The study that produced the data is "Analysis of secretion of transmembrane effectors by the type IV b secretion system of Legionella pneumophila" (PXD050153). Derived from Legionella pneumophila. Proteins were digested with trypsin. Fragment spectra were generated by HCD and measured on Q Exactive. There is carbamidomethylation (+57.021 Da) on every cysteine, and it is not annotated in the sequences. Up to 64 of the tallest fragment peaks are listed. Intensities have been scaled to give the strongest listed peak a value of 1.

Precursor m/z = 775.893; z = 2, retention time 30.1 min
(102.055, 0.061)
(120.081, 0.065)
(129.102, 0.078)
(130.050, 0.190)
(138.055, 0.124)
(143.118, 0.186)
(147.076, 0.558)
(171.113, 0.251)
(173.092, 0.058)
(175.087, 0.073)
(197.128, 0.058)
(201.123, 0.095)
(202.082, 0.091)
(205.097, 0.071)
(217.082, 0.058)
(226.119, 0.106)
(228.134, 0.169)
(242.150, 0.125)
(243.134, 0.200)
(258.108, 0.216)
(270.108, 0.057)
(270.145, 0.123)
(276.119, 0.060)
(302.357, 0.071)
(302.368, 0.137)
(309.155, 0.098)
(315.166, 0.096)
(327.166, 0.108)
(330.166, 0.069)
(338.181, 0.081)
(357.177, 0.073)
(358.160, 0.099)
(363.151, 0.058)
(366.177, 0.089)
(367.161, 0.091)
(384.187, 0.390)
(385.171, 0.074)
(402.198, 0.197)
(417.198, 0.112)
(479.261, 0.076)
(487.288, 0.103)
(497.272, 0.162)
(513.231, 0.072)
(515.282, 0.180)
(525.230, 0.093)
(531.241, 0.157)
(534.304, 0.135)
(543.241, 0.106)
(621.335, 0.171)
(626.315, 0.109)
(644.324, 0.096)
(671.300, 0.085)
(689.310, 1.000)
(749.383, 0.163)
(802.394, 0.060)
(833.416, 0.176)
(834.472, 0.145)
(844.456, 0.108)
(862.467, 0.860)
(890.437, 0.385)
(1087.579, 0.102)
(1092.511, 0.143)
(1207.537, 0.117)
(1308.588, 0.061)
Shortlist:
- KGSEISFIPGATSEQ (prob. 0.99)
Theoretical neutral mass: 1549.7624 Da
Cleavages seen: 8 of 14
Observed mass: 1549.771 Da
Cleavage: one end was not made by the enzyme
Peak assignments: E immonium = 102.06 | F immonium = 120.08 | y1-NH3 = 130.05 | y1 = 147.08 | internal AT = 173.09 | internal IS = 201.12 | internal SE = 217.08 | internal PGA = 226.12 | internal EI = 243.13 | y2-H2O = 258.11 | y2 = 276.12 | internal PGAT = 327.17 | internal SEI = 330.17 | y3 = 363.15 | b4-H2O = 384.19 | b4-NH3 = 385.17 | b4 = 402.20 | internal SEIS = 417.20 | a5 = 487.29 | b5-H2O = 497.27 | b5 = 515.28 | internal PGATSE = 543.24 | y7-H2O = 671.30 | y7 = 689.31 | b7 = 749.38 | y8 = 802.39 | a8 = 834.47 | b8-H2O = 844.46 | b8 = 862.47 | b11 = 1087.58